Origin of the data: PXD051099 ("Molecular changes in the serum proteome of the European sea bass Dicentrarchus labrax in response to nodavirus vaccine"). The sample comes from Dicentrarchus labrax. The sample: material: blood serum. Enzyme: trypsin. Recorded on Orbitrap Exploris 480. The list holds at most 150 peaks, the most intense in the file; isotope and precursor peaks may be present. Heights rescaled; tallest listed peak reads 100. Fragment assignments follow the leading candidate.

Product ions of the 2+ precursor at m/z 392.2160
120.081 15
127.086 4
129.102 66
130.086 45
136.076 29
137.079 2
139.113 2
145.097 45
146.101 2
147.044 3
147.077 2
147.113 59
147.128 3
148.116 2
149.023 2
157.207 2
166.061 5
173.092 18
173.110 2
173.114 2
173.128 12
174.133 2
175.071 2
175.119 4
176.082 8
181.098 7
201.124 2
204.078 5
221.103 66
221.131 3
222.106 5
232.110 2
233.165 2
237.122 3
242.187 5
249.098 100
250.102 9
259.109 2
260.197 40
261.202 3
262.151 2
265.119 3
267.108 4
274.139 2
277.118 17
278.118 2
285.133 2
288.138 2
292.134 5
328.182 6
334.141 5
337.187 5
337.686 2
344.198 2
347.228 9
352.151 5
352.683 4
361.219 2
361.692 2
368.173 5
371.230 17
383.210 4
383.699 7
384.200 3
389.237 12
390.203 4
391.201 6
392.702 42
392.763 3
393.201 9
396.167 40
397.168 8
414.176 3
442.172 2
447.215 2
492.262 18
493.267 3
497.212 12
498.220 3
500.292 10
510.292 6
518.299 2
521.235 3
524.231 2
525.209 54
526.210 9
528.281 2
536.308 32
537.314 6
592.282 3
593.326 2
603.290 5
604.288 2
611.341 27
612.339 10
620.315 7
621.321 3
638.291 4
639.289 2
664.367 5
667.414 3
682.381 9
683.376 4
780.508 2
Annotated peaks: 129.102 y1-18, 147.113 y1, 130.086 y1-17, 145.097 a2, 260.197 y2, 136.076 Y immonium, 611.341 y5, 173.092 b2, 612.339 y5 13C, 347.228 y3, 682.381 y6, 383.699 precursor-17^2, 510.292 y4, 242.187 y2-18, 334.141 int(TYS-18), 352.151 int(TYS), 664.367 y6-18, 383.210 precursor-18^2, 261.202 y2 13C, 384.200 precursor-17^2 13C, 274.139 b3, 593.326 y5-18, 146.101 a2 13C, 148.116 y1 13C, 137.079 Y immonium 13C, 524.231 b5
Call: TATYSLK - almost certain, 99%
Modifications: none
Chemical formula: C35H58N8O12
Error: +0.0 ppm
Share of listed intensity explained: 38%
Precursor neutral mass: 782.417 Da